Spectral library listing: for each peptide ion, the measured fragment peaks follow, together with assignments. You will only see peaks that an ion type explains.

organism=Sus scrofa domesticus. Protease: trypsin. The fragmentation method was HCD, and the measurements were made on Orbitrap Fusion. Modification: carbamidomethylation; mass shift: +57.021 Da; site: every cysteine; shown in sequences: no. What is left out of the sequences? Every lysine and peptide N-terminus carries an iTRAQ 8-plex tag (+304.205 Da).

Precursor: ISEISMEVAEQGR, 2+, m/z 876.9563
158.093 9 y1-NH3
175.119 33 y1
348.121 9 internal SME
360.200 43 y3
390.297 25 a1
418.292 86 b1
487.315 10 b2-H2O
505.326 16 b2
560.278 17 y5
634.368 34 b3
659.351 34 y6
747.451 14 b4
788.389 15 y7
834.483 11 b5
919.434 15 y8
1006.462 49 y9
1094.568 20 b7
1119.547 35 y10
1248.594 18 y11
1335.621 100 y12
Confidence in the match: 99%

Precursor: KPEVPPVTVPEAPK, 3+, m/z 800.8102
298.140 35 internal PEA
369.256 44 b1++
395.192 59 internal PEAP
451.314 35 y1
482.304 42 b3++
531.839 40 b4++
548.367 100 y2
580.365 27 b5++
619.404 30 y3
737.504 99 b1
845.500 77 y5
963.601 26 b3
Confidence in the match: 90%